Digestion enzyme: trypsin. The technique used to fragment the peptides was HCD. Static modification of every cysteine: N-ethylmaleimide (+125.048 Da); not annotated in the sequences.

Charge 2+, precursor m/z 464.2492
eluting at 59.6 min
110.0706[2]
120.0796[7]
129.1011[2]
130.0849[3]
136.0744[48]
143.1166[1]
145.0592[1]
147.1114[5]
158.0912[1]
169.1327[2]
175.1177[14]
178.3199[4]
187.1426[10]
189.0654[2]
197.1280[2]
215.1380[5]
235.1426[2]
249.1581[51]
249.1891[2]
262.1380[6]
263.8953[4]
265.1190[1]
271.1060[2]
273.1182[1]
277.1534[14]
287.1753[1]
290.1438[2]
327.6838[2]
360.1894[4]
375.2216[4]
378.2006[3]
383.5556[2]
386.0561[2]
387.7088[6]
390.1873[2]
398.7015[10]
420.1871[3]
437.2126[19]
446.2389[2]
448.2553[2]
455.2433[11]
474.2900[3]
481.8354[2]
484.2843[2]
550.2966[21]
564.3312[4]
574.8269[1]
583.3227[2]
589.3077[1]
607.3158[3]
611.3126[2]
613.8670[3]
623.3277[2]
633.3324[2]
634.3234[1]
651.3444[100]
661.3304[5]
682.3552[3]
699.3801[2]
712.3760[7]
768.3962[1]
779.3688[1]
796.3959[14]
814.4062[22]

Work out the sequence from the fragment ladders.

Precursor (2+) at m/z 464.2492: neutral mass 926.484 Da.

y series | from C-terminus | start H2O + H+ (19.018):
y1 175.1177: +156.0999 = R
y2 290.1438: +115.0261 = D
y3 437.2126: +147.0688 = F
y4 550.2966: +113.0840 = L/I
y5 651.3444: +101.0478 = T
y6 814.4062: +163.0618 = Y
Whole peptide (MH+) minus the last y ion: 113.08 = L/I

With a proton (1.007) as the starting point, the b ladder from the N-terminus reads:
b2 277.1534: +276.1461 = possibly L/I + Y (order not shown)
b3 378.2006: +101.0472 = T

Match: LYTLFDR, calculated mass 926.486 Da. Caveat: nothing in these steps tells L from I.

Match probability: 0.99
Peak assignments: 120.0796 [Imm-F]; 136.0744 [Imm-Y]; 158.0912 [y1-NH3]; 175.1177 [y1]; 187.1426 [internal TL-CO]; 197.1280 [internal TL-H2O]; 215.1380 [internal TL]; 249.1581 [a2]; 265.1190 [internal YT]; 273.1182 [y2-NH3]; 277.1534 [b2]; 290.1438 [y2]; 360.1894 [b3-H2O]; 378.2006 [b3]; 398.7015 [y6-H2O^2+]; 420.1871 [y3-NH3]; 437.2126 [y3]; 455.2433 [parent-H2O^2+]; 550.2966 [y4]; 633.3324 [y5-H2O]; 651.3444 [y5]; 796.3959 [y6-H2O]; 814.4062 [y6]